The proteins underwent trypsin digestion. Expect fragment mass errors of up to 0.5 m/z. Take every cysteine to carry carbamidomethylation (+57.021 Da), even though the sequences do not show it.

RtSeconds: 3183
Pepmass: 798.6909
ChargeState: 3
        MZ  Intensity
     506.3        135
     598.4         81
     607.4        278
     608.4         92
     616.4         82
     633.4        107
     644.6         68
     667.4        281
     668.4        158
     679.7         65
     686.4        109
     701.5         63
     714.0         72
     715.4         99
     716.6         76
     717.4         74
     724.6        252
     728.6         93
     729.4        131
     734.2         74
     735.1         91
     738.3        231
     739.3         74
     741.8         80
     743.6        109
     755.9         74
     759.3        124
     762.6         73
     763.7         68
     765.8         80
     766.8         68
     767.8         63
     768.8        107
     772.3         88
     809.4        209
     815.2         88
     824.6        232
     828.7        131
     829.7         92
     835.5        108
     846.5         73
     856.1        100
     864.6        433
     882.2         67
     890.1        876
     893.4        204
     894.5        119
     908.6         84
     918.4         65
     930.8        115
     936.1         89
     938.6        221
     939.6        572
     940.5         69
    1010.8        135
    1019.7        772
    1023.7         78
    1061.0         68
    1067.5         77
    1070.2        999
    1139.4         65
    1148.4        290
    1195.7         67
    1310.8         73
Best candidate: VGVTCVMVTHDQEEAMTMAER
Confidence: firm
Formula: C96H160N28O35S4 | Error: +1.0 ppm | Share of listed intensity explained: 52% | Backbone bonds with an ion: 13 of 20 | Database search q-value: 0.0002 | Neutral mass: 2393.051 Da | Stretches of unproven order: V1-V3, H10-D11, M18-R21
Peak identities: 506.3 (y4); 607.4 (y5); 738.3 (y6); 809.4 (y7); 1067.5 (y9); 1195.7 (y10); 724.6 (y12++); 824.6 (y14++); 890.1 (y15++); 939.6 (y16++); 1019.7 (y17++); 1070.2 (y18++); 616.4 (b6); 846.5 (b8); 1061.0 (y18-H2O++); 936.1 (b17-H2O++); 598.4 (y10++ or b6-H2O); 765.8 (y13-H2O++ or y20+++); 608.4 (y5 isotope); 739.3 (y6 isotope)